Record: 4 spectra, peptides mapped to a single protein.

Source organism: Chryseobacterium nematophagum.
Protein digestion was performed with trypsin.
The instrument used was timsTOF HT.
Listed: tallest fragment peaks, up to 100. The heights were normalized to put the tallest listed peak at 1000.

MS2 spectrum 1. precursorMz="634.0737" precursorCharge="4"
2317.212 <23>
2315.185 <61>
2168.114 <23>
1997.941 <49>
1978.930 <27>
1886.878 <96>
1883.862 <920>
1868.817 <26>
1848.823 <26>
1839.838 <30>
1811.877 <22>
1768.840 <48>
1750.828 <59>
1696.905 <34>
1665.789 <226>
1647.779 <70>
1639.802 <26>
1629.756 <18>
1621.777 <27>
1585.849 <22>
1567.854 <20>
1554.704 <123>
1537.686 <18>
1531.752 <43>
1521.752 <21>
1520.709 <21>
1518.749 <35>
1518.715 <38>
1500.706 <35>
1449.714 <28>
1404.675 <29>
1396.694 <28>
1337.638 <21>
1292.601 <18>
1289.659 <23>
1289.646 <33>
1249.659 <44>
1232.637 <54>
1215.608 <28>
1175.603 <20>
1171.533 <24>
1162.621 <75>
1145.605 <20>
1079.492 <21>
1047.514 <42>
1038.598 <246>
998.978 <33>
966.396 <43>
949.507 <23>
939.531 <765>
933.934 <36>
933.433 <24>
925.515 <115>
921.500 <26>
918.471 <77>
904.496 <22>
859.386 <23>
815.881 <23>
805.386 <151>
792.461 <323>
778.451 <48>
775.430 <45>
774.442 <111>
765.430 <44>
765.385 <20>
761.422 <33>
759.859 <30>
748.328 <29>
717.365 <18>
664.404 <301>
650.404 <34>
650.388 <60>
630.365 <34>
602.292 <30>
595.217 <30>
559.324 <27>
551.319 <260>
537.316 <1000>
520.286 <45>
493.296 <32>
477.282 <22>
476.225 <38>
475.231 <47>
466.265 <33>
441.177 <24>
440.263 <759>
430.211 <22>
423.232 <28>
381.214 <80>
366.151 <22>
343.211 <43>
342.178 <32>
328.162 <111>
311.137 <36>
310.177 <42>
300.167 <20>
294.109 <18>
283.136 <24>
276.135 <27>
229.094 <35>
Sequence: SMFNDNKEIGRFDLTDIPPAPR
Match confidence: near certain
Matched peaks:
y3: 343.211
b3: 366.151
y4-NH3: 423.232
y4: 440.263
int GRFD: 476.225
y5-NH3: 520.286
y5: 537.316
b5: 595.217
y6: 650.404
y7: 765.430
y14-H2O++: 775.430
y16-NH3++: 904.496
b16-H2O++: 933.433
b16-NH3++: 933.934
b8: 966.396
b17++: 998.978
b18++: 1047.514
b9: 1079.492
b11: 1292.601
b13-NH3: 1537.686
b13: 1554.704
y14: 1567.854
y15: 1696.905
b15-H2O: 1750.828
b15: 1768.840
b16: 1883.862
b17-H2O: 1978.930
y19: 2168.114
y20: 2315.185
Probable second peptide in the scan: NNVFQIGLAYK (2+), giving b2 229.094, y2 310.177, b3 328.162, y3 381.214, b4 475.231, y5 551.319, y6 664.404, y7 792.461, y8 939.531, y9 1038.598

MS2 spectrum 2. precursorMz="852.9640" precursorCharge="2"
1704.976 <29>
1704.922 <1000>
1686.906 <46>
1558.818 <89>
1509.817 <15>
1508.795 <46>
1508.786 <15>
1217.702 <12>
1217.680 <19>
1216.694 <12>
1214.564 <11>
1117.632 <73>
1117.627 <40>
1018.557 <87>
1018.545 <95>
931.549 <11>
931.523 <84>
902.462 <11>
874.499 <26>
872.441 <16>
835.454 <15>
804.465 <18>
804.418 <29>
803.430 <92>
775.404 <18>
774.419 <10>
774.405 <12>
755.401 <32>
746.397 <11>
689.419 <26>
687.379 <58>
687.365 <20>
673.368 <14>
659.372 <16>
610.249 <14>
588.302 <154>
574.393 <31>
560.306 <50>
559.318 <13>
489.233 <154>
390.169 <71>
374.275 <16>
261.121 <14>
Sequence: VPYEVVSGANDTVKVK
Match confidence: near certain
Matched peaks:
y3: 374.275
int PYE: 390.169
b4: 489.233
y11++: 559.318
a5: 560.306
y5: 574.393
b5: 588.302
y13++: 673.368
b6: 687.365
y6: 689.419
y14-NH3++: 746.397
b7: 774.405
y15++: 803.430
y8: 874.499
b9: 902.462
y9: 931.523
y10: 1018.557
y11: 1117.627
b12-H2O: 1214.564
y12: 1216.694
y12 iso1: 1217.702
y14: 1508.795
b15: 1558.818
parent: 1704.922

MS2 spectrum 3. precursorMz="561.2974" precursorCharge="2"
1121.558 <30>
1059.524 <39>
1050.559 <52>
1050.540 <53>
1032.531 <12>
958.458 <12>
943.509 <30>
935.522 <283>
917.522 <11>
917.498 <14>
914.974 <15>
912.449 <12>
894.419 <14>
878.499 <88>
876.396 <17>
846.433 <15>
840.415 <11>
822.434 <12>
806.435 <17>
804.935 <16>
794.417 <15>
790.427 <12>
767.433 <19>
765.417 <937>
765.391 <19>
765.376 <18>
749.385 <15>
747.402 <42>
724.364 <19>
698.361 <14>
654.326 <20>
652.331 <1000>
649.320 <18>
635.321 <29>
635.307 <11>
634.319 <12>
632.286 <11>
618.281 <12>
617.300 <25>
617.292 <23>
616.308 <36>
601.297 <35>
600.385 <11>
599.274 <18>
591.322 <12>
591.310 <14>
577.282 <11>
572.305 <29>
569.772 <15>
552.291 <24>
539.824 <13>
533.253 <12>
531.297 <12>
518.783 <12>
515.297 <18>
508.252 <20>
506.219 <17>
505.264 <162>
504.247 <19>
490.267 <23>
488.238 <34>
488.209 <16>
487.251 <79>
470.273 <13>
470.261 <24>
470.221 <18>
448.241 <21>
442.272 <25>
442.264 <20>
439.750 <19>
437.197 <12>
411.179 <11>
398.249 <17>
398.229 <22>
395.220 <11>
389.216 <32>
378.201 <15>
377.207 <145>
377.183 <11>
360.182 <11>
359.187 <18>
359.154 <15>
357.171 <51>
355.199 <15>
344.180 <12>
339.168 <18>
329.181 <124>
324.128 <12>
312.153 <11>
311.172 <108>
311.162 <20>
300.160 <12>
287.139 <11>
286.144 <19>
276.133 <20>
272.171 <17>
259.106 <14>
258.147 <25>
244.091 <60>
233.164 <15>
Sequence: ADGLIFQTEK
Match confidence: near certain
Matched peaks:
b3: 244.091
y2-H2O: 258.147
int FQ: 276.133
a4: 329.181
b4-H2O: 339.168
b4: 357.171
int QTE: 359.154
y3-H2O: 359.187
y3-NH3: 360.182
int FQT: 377.183
y3: 377.207
int IFQ: 389.216
y7++: 439.750
a5: 442.264
b5: 470.261
y4-H2O: 487.251
y4-NH3: 488.238
int IFQT: 490.267
y4: 505.264
parent-H2O++: 552.291
y5-H2O: 634.319
y5-NH3: 635.307
y5: 652.331
y6-H2O: 747.402
y6: 765.417
b8: 846.433
y7: 878.499
y8-H2O: 917.498
y8: 935.522
b9-NH3: 958.458
y9-H2O: 1032.531
y9: 1050.540

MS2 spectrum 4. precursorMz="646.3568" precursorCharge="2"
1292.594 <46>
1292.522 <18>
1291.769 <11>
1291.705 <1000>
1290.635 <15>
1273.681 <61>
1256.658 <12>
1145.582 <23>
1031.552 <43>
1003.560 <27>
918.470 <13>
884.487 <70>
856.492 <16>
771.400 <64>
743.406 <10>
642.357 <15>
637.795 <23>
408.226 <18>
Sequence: RKEEVEIFNK
Match confidence: near certain
Matched peaks:
y3: 408.226
b5: 642.357
a6: 743.406
b6: 771.400
a7: 856.492
b7: 884.487
a8: 1003.560
b8: 1031.552
b9: 1145.582
parent: 1291.705

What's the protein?
Chaperone protein DnaK (dnaK, A0A3M7LBM4).

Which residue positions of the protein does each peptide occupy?
VPYEVVSGANDTVKVK (87-102), SMFNDNKEIGRFDLTDIPPAPR (440-461), RKEEVEIFNK (523-532), ADGLIFQTEK (533-542).

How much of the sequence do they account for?
Coverage by residue: 58 of 630 (9%).